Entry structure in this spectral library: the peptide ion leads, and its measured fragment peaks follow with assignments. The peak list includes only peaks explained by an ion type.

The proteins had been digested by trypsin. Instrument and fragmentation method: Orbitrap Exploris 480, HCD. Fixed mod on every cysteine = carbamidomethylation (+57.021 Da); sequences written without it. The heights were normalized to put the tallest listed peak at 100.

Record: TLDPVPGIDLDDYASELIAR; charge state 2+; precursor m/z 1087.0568
155.081 5 [int. PG]
175.119 3 [y1]
187.143 9 [a2]
197.128 12 [b2-H2O]
213.086 6 [int. DP]
215.138 7 [b2]
246.155 5 [y2]
268.164 5 [int. PGI]
312.154 16 [b3-H2O]
330.165 23 [b3]
383.191 8 [int. PGID]
409.204 5 [b4-H2O]
427.217 25 [b4]
472.325 3 [y4]
496.277 3 [int. PGIDL]
498.291 11 [a5]
508.276 4 [b5-H2O]
526.284 23 [b5]
611.303 5 [int. PGIDLD]
688.395 5 [y6]
759.439 5 [y7]
793.443 5 [b8]
824.412 54 [y15++]
922.487 13 [y8]
1037.521 9 [y9]
1152.547 10 [y10]
1265.632 8 [y11]
1380.661 24 [y12]
1493.752 5 [y13]
1550.769 8 [y14]
1647.821 100 [y15]
1843.939 5 [y17]
Confidence: 99%